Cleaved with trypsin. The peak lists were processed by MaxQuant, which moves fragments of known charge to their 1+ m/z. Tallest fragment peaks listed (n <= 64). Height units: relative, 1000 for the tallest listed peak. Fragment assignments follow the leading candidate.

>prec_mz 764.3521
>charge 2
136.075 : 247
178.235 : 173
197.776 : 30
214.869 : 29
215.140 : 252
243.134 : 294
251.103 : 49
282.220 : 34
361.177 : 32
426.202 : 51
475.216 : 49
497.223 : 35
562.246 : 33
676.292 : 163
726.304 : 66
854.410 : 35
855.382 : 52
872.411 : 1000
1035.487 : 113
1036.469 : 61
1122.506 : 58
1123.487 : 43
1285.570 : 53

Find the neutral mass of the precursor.
That works out to 1526.690 Da: (m/z − 1.00728) × 2.

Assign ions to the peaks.
136.075 = imm(Y) | 215.140 = a2 | 243.134 = b2 | 251.103 = int YS | 426.202 = int PVND | 475.216 = b4-18 | 562.246 = y5 | 676.292 = y6 | 855.382 = y8-17 | 872.411 = y8 | 1122.506 = y10 | 1285.570 = y11

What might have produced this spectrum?
1. LEYSYPVNDANDK	99%